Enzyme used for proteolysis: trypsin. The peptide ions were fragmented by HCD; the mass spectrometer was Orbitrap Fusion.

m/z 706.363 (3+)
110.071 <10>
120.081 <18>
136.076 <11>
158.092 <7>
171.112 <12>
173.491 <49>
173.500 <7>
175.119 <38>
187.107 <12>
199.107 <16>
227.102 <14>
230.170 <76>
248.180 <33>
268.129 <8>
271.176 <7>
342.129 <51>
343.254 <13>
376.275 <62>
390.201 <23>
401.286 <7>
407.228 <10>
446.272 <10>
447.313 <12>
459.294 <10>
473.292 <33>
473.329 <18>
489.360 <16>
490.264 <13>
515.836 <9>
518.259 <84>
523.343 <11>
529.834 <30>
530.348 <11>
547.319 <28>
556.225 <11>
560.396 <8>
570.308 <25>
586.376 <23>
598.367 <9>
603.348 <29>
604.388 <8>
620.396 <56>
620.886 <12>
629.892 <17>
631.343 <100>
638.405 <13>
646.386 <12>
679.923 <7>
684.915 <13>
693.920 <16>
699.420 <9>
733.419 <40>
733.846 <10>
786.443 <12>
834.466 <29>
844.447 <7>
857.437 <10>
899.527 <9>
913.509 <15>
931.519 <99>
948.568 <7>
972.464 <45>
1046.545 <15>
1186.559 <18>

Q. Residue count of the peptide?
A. Number of residues: 17.

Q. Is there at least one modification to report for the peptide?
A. Yes, the peptide bears a TMT 6/10/11-plex tag on the N-terminus and carbamidomethylation on C1.

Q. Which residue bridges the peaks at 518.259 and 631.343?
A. The spacing comes out at 113.084. That corresponds to leucine or isoleucine (L/I), residue mass 113.084.

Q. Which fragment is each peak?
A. 175.119 = y1, 446.272 = y4, 547.319 = y5, 646.386 = y6, 733.419 = y7, 834.466 = y8, 931.519 = y9, 1046.545 = y10, 390.201 = b1, 518.259 = b2, 631.343 = b3, 857.437 = b5, 972.464 = b6, 1186.559 = b8, 158.092 = y1-NH3, 271.176 = y2-NH3, 913.509 = y9-H2O, 490.264 = a2, 603.348 = a3, 171.112 = int. PT-CO, 187.107 = int. SV, 199.107 = int. PT, 227.102 = int. PE, 342.129 = int. PED, 556.225 = int. PEDVD, 230.170 = intact tag

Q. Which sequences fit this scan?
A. [TMT6plex]-C[Carbamidomethyl]QLPEDVDPTSVTSALR 0.99

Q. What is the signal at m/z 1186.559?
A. Assignment for m/z 1186.559: b8, i.e. the first 8 residues (CQLPEDVD), charge 1+.

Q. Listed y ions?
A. y1, y4, y5, y6, y7, y8, y9 and y10.

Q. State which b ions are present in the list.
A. b1, b2, b3, b5, b6 and b8.

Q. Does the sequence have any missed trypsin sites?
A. Count: 0.